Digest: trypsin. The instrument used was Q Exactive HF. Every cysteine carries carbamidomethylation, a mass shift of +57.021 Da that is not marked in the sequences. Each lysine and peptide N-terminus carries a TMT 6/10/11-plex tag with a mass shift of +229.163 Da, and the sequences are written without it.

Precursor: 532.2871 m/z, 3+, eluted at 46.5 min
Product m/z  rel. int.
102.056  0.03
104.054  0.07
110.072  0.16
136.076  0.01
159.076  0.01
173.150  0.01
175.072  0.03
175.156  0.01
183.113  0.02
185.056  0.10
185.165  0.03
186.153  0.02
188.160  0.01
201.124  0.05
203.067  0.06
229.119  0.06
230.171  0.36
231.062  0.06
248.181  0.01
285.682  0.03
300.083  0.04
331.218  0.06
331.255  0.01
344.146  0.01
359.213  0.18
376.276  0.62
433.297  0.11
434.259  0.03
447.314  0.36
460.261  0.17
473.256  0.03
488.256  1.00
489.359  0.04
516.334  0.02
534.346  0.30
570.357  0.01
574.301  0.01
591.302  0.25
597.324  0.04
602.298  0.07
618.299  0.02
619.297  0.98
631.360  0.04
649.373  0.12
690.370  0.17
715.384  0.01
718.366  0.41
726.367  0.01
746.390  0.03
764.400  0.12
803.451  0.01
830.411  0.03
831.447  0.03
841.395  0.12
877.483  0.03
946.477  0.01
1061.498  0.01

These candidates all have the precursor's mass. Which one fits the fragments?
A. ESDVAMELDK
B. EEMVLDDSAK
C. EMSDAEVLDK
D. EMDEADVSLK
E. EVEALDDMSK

EEMVLDDSAK, listed as B. b and y ions with a match: 2 for A, 13 for B, 2 for C, 3 for D and 2 for E.

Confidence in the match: 0.99
Ion assignments:
102.06: E immonium
104.05: M immonium
159.08: SA internal
175.07: DS-CO internal
185.06: DS-H2O internal
201.12: LD-CO internal
203.07: DS internal
229.12: LD internal
230.17: tag ion
231.06: DD internal
331.22: a1
344.15: LDD internal
359.21: b1
376.28: y1
447.31: y2
460.26: a2
488.26: b2
516.33: y3-H2O
534.35: y3
591.30: a3
619.30: b3
631.36: y4-H2O
649.37: y4
690.37: a4
718.37: b4
746.39: y5-H2O
764.40: y5
803.45: a5
831.45: b5
877.48: y6
946.48: b6
1061.50: b7